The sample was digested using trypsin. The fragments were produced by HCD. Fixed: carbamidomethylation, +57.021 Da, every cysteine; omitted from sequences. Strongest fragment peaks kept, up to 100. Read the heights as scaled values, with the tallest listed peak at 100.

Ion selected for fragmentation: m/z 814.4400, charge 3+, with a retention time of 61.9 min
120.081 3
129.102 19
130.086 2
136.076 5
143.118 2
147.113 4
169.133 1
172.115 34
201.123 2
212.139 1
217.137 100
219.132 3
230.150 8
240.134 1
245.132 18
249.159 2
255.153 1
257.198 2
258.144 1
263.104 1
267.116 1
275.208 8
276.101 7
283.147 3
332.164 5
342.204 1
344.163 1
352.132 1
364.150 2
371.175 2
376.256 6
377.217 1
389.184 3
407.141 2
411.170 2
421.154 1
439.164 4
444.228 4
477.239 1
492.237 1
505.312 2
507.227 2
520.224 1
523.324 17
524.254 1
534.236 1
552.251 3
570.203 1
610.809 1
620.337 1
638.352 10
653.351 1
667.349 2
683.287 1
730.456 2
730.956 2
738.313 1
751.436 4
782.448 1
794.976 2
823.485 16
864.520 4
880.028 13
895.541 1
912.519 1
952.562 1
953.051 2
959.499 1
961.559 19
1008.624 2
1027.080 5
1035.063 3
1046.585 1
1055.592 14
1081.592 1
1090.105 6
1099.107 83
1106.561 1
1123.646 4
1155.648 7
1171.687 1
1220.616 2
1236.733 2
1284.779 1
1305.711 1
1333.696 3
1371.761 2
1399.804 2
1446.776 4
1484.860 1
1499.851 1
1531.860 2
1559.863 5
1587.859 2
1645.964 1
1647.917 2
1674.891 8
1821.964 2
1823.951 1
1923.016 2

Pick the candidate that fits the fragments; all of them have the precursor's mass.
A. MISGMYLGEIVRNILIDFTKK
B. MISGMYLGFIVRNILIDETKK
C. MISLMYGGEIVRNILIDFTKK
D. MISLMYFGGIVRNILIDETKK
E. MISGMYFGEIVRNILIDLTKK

Selected: A, MISGMYLGEIVRNILIDFTKK.

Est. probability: 90%
Labelled peaks: 217.137 = a(2), 1099.107 = y(19)(2+), 961.559 = y(16)(2+), 129.102 = y(1)-H2O, 245.132 = b(2), 523.324 = y(4), 823.485 = y(14)(2+), 1055.592 = y(18)(2+), 880.028 = y(15)(2+), 638.352 = y(5), 275.208 = y(2), 230.150 = int TK, 276.101 = int SGM, 1155.648 = y(20)(2+), 1090.105 = y(19)-H2O(2+), 376.256 = y(3), 1027.080 = y(17)(2+), 136.076 = immonium Y, 332.164 = b(3), 864.520 = y(7), 751.436 = y(6), 147.113 = y(1), 439.164 = int SGMY, 120.081 = immonium F, 389.184 = b(4), 201.123 = int IS, 371.175 = b(4)-H2O, 257.198 = y(2)-H2O, 505.312 = y(4)-H2O, 953.051 = y(16)-NH3(2+), 130.086 = y(1)-NH3, 730.956 = y(12)(2+) M+1, 364.150 = int DFT, 730.456 = y(12)(2+), 794.976 = y(13)(2+), 212.139 = int TK-H2O, 683.287 = b(6), 520.224 = b(5), 1645.964 = y(14), 377.217 = int FTK, 258.144 = int ISG, 240.134 = int ISG-H2O, 1046.585 = y(18)-H2O(2+), 952.562 = y(16)-H2O(2+), 620.337 = y(5)-H2O, 352.132 = int GMY, 342.204 = int EIV, 263.104 = int DF